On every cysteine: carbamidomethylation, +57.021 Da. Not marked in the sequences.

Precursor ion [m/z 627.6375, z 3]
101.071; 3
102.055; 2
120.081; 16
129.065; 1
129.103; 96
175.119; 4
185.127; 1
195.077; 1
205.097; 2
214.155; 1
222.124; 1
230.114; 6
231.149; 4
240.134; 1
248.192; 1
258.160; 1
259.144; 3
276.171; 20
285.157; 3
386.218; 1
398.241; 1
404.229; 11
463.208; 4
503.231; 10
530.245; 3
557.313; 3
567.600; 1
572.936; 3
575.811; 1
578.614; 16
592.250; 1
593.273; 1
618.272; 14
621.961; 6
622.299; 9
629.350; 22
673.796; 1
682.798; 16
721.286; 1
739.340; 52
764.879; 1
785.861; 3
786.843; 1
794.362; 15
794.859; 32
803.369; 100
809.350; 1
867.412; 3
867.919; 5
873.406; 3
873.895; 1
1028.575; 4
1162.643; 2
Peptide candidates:
1. FKQLETEQREEQCR, probability 99%
Theoretical neutral mass: 1879.8847 Da; Share of listed intensity explained: 67%; Bond coverage: 10 of 13; Precursor neutral mass: 1879.891 Da; Order not fixed by the main ion series: T6-E7, Q8-R9, Q12-C13
Labelled peaks:
mz,ion
803.369,y12^2+
739.340,y11^2+
794.859,y12-NH3^2+
276.171,b2
120.081,imm(F)
578.614,y13^3+
682.798,y10^2+
794.362,y12-H2O^2+
618.272,y9^2+
404.229,b3
503.231,y7^2+
622.299,precursor-NH3^3+ isotope
621.961,precursor-NH3^3+
867.919,y13^2+ isotope
175.119,y1
463.208,y3
867.412,y13^2+
259.144,b2-NH3
101.071,imm(Q)
102.055,imm(E)
258.160,b2-H2O
673.796,y10-H2O^2+
386.218,b3-H2O
764.879,b12-H2O^2+
592.250,y4
721.286,y5

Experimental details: This one is from Homo sapiens. The sample: extract: whole proteome; method: triplex SILAC (light/medium/heavy), basic reversed-phase fractionation, Q Exactive; silac mix: light DMSO, medium lenalidomide 1 uM, heavy lenalidomide 10 uM; fraction: 12. Protein digestion was performed with trypsin. Fragmentation = HCD.